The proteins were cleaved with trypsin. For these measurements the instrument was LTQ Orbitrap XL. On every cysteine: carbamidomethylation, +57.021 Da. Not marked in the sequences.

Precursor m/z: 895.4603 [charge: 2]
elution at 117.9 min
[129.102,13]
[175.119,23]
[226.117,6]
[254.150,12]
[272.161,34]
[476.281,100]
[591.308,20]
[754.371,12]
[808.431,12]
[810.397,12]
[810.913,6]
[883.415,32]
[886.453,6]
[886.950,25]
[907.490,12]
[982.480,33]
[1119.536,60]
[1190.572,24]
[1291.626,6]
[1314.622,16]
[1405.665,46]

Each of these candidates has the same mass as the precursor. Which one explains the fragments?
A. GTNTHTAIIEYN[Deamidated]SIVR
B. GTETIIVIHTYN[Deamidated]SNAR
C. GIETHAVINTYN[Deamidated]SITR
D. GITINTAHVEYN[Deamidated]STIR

D, which is GITINTAHVEYN[Deamidated]STIR. Matched b and y ions: 1 for A, 1 for B, 6 for C and 15 for D.

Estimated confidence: 99%
Marked peaks: 175.119 y(1) | 254.150 b(3)-H2O | 272.161 b(3) | 476.281 y(4) | 591.308 y(5) | 754.371 y(6) | 808.431 b(8) | 810.397 y(14)²⁺ | 883.415 y(7) | 886.453 parent-H2O²⁺ | 886.950 parent-NH3²⁺ | 907.490 b(9) | 982.480 y(8) | 1119.536 y(9) | 1190.572 y(10) | 1291.626 y(11) | 1314.622 b(12) | 1405.665 y(12)